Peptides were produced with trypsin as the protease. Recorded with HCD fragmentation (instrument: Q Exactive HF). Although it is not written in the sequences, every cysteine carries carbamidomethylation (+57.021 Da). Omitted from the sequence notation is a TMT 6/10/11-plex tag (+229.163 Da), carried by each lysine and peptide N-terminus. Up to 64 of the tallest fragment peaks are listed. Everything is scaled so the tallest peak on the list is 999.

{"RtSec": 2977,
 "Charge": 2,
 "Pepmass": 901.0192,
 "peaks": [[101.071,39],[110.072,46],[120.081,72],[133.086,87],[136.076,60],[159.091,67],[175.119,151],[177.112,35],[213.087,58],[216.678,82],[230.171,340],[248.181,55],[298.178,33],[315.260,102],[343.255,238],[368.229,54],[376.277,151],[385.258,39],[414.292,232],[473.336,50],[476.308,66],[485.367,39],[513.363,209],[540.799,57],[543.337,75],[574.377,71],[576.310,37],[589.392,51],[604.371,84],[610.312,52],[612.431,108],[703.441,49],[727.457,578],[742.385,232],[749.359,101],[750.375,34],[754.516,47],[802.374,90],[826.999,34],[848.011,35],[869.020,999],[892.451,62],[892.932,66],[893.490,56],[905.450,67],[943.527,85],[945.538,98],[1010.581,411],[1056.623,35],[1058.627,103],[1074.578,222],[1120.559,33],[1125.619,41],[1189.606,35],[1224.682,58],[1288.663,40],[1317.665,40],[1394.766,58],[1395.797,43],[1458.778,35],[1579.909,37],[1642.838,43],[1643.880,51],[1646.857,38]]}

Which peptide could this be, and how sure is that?
LAVVDPLFGM(ox)QPIR
Estimated confidence: near certain, 99%

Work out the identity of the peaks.
ion	m/z
immonium Q	101.071
immonium F	120.081
y1	175.119
intact tag	230.171
a1	315.260
b1	343.255
y3-NH3	368.229
y3	385.258
b2	414.292
a3	485.367
b3	513.363
b4	612.431
b5	727.457
parent-CH4SO++	869.020
y9-CH4SO	1010.581
y9	1074.578
y10	1189.606
y11-CH4SO	1224.682
y11	1288.663
y13	1458.778